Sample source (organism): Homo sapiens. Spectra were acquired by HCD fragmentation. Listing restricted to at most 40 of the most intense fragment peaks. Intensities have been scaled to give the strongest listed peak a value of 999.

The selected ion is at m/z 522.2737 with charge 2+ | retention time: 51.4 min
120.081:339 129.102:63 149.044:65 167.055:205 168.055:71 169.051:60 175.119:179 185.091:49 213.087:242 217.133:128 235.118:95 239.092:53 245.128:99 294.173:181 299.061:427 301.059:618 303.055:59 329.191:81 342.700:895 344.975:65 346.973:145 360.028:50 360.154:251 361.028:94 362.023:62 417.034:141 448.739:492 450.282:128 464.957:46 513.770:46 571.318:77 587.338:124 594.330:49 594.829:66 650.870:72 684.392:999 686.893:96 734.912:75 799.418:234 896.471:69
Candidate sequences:
* FPDPHFKR [99%]
Modified residues: none; Calculated mass: 1042.5348 Da; Mass error: -1.9 ppm; Backbone bonds with an ion: 6 of 7; Order taken from the database: F6-K7
Annotation:
120.081 339 imm. F
129.102 63 unassigned
149.044 65 unassigned
167.055 205 unassigned
168.055 71 unassigned
169.051 60 unassigned
175.119 179 y1
185.091 49 int(PD-CO)
213.087 242 int(PD)
217.133 128 a2
235.118 95 int(PH)
239.092 53 unassigned
245.128 99 b2
294.173 181 y4²⁺
299.061 427 unassigned
301.059 618 unassigned
303.055 59 unassigned
329.191 81 unassigned
342.700 895 y5²⁺
344.975 65 unassigned
346.973 145 unassigned
360.028 50 unassigned
360.154 251 b3
361.028 94 unassigned
362.023 62 unassigned
417.034 141 unassigned
448.739 492 y7²⁺
450.282 128 y3
464.957 46 unassigned
513.770 46 unassigned
571.318 77 unassigned
587.338 124 y4
594.330 49 unassigned
594.829 66 unassigned
650.870 72 unassigned
684.392 999 y5
686.893 96 unassigned
734.912 75 unassigned
799.418 234 y6
896.471 69 y7